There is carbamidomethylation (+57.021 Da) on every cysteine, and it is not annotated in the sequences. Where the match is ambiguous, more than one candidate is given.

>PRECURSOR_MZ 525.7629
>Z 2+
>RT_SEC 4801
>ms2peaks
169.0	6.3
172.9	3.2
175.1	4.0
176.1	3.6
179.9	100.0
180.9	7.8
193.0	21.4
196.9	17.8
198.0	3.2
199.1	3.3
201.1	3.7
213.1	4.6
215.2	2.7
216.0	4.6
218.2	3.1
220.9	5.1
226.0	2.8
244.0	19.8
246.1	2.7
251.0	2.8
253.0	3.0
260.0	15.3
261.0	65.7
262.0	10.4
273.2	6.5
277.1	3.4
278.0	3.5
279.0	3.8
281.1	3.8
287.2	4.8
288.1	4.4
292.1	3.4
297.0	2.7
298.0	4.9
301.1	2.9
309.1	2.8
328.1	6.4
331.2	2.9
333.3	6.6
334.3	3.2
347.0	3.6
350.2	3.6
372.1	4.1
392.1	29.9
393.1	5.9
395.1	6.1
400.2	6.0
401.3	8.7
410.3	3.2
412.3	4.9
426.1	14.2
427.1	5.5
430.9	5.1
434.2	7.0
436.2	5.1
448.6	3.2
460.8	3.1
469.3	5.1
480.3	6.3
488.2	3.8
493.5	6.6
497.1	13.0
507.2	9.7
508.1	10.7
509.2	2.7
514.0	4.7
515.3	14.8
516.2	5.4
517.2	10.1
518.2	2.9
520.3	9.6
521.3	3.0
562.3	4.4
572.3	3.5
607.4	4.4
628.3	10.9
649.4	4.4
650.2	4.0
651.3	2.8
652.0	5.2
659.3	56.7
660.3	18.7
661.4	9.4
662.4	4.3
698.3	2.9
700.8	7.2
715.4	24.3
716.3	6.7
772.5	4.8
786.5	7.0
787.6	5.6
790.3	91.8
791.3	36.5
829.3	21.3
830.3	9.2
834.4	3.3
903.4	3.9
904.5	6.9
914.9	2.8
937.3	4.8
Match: IM(+15.99)MPQTWK (very strong)
Modifications: oxidation on M2
Molecular formula: C47H75N11O12S2
Matched intensity: 33%
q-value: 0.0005
Protein: NADH-quinone oxidoreductase subunit C/D (nuoC, Q8XCW9)
Taxon: Escherichia coli
Neutral mass: 1049.511 Da
Matched peaks:
| m/z | ion |
|---|---|
| 261.0 | b2+ |
| 392.1 | b3+ |
| 393.1 | b3+ isotope |
| 434.2 | y3+ |
| 562.3 | y4+ |
| 659.3 | y5+ |
| 660.3 | y5+ isotope |
| 790.3 | y6+ |
| 791.3 | y6+ isotope |
| 937.3 | y7+ |

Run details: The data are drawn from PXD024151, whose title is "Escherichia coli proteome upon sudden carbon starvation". Sample species: Escherichia coli. Experimental condition: material: cells. Enzyme used for proteolysis: trypsin. The measurements used LTQ Orbitrap Elite as the mass spectrometer and CID for fragmentation. Low-resolution MS/MS; allow 0.5 m/z on fragment masses.